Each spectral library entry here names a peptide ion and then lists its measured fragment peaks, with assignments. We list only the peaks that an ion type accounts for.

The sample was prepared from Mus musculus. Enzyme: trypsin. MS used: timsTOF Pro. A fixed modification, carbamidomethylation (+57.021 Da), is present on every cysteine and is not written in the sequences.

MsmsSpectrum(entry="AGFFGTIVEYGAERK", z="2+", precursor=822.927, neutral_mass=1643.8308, ms2={480.226: (13, "b5"), 560.317: (21, "y5"), 563.262: (9, "b6-H2O"), 581.278: (47, "b6"), 723.372: (38, "y6"), 775.427: (13, "b8-H2O"), 778.397: (10, "y14-H2O²⁺"), 852.417: (82, "y7"), 934.462: (11, "y8-NH3"), 951.491: (100, "y8"), 1064.560: (30, "y9"), 1165.609: (37, "y10"), 1222.637: (62, "y11"), 1369.718: (93, "y12")})
Assignment confidence: 0.99

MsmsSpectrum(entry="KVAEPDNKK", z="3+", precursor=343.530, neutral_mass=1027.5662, ms2={389.248: (17, "y3"), 486.268: (8, "y4-H2O"), 487.250: (21, "y4-NH3"), 504.277: (39, "y4"), 583.322: (7, "y5-H2O"), 601.331: (100, "y5"), 712.360: (41, "y6-H2O"), 730.374: (10, "y6"), 783.402: (8, "y7-H2O"), 801.408: (30, "y7")})
Assignment confidence: 0.95